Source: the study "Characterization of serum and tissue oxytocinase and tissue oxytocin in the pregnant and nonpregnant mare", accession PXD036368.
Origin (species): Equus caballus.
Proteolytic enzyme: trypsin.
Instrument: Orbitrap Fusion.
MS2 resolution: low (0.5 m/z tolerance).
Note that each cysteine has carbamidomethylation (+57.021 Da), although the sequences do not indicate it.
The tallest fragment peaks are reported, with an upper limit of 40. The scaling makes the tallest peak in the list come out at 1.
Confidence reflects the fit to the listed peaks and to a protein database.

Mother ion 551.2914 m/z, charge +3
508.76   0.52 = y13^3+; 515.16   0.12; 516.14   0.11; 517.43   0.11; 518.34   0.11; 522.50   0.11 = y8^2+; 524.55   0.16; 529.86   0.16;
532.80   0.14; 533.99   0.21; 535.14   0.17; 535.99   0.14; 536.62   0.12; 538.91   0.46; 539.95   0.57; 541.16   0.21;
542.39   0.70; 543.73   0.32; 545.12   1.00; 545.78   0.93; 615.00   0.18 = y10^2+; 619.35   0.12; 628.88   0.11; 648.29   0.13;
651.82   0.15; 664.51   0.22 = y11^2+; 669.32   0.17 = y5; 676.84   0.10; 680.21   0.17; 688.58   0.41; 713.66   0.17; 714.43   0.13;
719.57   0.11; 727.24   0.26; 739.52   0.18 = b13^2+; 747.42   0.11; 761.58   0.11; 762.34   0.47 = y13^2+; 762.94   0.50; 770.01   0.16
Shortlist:
#1 KPVVGQCTIEHLDR: very strong
Modifications: only the fixed ones | Explained intensity: 18% | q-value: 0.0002 | Source protein: Myoferlin (MYOF, A0A9L0RZW6) | Protein positions: 1419-1432 | Protein's organism: Equus caballus | Residues the ladder does not order: P2-V3, G5-Q6, C7-I9, E10-D13